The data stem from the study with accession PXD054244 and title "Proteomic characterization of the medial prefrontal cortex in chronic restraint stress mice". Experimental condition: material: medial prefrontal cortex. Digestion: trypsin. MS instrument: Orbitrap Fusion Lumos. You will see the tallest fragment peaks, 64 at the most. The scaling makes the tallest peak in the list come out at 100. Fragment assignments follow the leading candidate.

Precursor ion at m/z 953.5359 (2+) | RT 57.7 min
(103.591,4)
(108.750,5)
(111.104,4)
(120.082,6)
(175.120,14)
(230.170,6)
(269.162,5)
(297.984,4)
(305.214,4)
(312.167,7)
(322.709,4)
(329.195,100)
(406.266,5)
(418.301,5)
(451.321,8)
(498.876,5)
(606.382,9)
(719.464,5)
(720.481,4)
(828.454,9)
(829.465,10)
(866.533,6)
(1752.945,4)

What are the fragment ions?
120.082,immonium F
175.120,y1
305.214,intact tag
312.167,y3-17
329.195,y3
406.266,b1
606.382,b3
719.464,b4
828.454,y8
866.533,b5

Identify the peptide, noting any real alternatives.
[+304.2071]-TLSLFPDTLLGDPGR (99%)

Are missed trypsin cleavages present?
Zero missed sites.

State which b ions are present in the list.
b1, b3, b4 and b5.